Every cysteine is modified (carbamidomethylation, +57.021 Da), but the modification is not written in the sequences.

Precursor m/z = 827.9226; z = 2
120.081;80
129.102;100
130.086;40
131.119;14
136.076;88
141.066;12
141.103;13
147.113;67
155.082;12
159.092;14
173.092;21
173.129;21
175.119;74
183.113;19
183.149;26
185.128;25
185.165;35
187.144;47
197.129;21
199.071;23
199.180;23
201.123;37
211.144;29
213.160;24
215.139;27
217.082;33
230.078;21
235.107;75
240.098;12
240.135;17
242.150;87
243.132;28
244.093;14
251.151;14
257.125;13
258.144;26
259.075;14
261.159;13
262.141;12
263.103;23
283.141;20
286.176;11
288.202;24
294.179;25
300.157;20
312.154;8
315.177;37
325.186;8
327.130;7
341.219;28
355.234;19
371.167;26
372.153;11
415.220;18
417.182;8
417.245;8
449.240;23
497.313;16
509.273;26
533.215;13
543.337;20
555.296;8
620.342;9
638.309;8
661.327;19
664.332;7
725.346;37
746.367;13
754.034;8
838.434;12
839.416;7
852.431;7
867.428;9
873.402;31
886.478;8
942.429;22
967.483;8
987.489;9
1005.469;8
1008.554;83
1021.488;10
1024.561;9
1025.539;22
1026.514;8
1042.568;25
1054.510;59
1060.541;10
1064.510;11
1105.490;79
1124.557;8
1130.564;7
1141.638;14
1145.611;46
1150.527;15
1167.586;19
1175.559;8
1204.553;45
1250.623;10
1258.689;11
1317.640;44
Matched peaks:
- 147.113: y1
- 294.179: y2
- 509.273: y4
- 638.309: y5
- 725.346: y6
- 838.434: y7
- 967.483: y8
- 1054.510: y9
- 1167.586: y10
- 213.160: b2
- 341.219: b3
- 129.102: y1-H2O
- 130.086: y1-NH3
- 1250.623: y11-CH4SO
- 185.165: a2
- 120.081: imm F
Rank 1: VIQM[Oxidation]ISELSESQFK [very high]
Modified residues: oxidation on M4
Calculated monoisotopic mass: 1653.8284 Da
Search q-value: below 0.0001

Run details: The material is from Schistosoma mansoni. Sample conditions: material: male posterior third (back end); time: adult, 45 days after mouse infection; sex: male. Protease for the digest: trypsin.